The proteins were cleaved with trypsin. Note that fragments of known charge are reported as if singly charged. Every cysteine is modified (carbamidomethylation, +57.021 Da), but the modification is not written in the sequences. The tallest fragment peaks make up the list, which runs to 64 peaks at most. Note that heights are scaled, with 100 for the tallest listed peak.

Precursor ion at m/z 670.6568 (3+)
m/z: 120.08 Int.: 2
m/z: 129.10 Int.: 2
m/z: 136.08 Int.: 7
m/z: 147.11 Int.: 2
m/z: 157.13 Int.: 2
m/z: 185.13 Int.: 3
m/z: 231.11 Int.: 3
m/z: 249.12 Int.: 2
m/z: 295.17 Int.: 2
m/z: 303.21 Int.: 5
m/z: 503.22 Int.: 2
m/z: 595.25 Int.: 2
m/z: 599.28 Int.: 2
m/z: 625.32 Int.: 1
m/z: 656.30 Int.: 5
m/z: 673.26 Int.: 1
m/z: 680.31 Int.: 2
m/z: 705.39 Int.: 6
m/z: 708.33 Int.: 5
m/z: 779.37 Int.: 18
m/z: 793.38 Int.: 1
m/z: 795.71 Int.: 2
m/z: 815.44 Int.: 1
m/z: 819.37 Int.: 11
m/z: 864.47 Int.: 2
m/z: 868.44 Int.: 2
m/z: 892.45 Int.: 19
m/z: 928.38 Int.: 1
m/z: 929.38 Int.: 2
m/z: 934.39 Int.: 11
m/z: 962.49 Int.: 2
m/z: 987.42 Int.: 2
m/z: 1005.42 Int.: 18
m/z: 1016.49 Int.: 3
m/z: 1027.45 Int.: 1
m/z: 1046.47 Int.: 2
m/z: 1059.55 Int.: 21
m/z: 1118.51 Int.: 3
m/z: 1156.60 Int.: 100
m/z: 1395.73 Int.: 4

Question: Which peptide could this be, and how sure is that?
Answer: VDEHGGIALIADYGHEGEK
Estimated confidence: 0.99
Close rivals: none in contention

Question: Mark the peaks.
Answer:
b9 892.45
b8 779.37
y9 1005.42
y7 819.37
y8 934.39
immonium Y 136.08
y6 656.30
b7 708.33
y10 1118.51
y1-H2O 129.10
y9²⁺ 503.22
y5 599.28
b6 595.25
y9-H2O 987.42
y1 147.11

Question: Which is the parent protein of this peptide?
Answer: Protein arginine methyltransferase NDUFAF7 (LOC113500135, A0A7E5W7M2, Trichoplusia ni), residues 291 to 309.

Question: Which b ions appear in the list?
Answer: b6, b7, b8 and b9.